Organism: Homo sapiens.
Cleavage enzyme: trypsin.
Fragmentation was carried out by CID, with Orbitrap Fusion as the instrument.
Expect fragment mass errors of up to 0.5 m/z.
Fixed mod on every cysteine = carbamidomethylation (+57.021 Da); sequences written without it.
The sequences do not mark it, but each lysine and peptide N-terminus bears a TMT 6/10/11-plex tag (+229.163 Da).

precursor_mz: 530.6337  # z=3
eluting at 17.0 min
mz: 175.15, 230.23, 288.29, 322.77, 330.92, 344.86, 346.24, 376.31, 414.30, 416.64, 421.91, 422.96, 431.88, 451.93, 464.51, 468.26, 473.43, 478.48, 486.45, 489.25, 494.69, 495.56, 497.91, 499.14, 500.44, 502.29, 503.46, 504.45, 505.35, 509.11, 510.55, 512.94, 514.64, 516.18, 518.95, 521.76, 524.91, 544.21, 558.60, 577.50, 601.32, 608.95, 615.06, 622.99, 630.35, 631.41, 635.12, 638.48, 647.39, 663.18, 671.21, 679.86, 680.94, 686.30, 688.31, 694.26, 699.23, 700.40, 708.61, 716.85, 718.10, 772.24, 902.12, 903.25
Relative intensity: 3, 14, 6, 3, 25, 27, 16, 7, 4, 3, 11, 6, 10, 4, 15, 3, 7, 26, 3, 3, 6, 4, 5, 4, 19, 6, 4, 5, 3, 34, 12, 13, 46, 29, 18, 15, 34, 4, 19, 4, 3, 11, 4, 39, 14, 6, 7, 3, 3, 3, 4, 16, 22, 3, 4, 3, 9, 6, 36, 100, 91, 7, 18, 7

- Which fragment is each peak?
  635.12 -> y5 | 902.12 -> y8 | 630.35 -> y9 2+ | 330.92 -> b1 | 688.31 -> b2 | 344.86 -> b2 2+ | 421.91 -> b4 2+ | 478.48 -> b5 2+ | 558.60 -> b6 2+ | 622.99 -> b7 2+ | 679.86 -> b8 2+ | 708.61 -> b9 2+ | 699.23 -> b9-H2O 2+ | 903.25 -> y8 iso1

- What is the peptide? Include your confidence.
  TKPGICENGR (99%)

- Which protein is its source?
  Fibrillin-1 (FBN1, P35555), residues 2297 to 2306 (other genes whose proteins hold it: 1).

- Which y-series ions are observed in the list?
  y5, y8 and y9.